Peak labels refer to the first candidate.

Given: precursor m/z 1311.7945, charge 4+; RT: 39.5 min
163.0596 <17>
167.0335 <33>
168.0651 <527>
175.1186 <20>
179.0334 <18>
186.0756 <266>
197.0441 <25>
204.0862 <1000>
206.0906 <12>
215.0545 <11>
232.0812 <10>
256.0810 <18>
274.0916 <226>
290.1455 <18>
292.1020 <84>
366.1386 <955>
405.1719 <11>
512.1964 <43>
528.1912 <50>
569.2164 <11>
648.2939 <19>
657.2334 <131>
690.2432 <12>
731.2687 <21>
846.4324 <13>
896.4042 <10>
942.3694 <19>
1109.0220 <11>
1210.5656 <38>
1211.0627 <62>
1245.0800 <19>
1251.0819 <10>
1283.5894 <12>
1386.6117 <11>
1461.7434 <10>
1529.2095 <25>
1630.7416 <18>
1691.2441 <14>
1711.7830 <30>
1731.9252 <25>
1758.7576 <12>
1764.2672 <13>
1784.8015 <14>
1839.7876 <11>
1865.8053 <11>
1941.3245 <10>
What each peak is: HexNAc-2H2O (168.0651), y1+ (175.1186), HexNAc-H2O (186.0756), HexNAc (204.0862), y2+ (290.1455), HexHexNAc (366.1386), y3+ (405.1719), HexHexNAcFuc (512.1964), Hex2HexNAc (528.1912), y6+ (648.2939), y8+ (896.4042), Y0++ (1109.0220), Y1++ (1210.5656), Y1++ M+1 (1211.0627), Y1+Fuc++ (1283.5894)
Peptide call: SLGSGGSVSQLFSNFTGSVDDR carrying about 3026 Da of N-glycan of unsettled composition, taking the precursor as the M+1 isotope peak (confidence 90%)
Precursor neutral mass: 5243.149 Da

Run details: Digestion was done with trypsin. Frag. method: HCD.